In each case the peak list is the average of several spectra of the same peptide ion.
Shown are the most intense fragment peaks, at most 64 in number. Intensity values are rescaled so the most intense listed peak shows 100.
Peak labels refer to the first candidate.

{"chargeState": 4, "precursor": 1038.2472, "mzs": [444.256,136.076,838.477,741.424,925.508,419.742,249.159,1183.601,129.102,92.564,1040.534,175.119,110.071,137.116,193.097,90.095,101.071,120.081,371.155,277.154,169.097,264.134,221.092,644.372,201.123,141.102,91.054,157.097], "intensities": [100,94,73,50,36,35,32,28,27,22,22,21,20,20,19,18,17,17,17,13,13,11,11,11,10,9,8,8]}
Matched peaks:
- 175.119: y1
- 444.256: y4
- 644.372: y6
- 741.424: y7
- 838.477: y8
- 419.742: y8^2
- 925.508: y9
- 1040.534: y10
- 277.154: b2
- 249.159: a2
- 129.102: internal VG-28
- 157.097: internal VG
- 201.123: internal SI
- 101.071: immonium Q
- 120.081: immonium F
- 136.076: immonium Y
Peptide call: IYTN[Deamidated]AEELVGKPFRDLGEVSGDSCQASNQDSPPSIPTAR 0.35 or IYTNAEELVGKPFRDLGEVSGDSCQASN[Deamidated]QDSPPSIPTAR 0.25
The peaks do not settle the modification site.

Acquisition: Organism: Escherichia coli. Fragmentation method: HCD.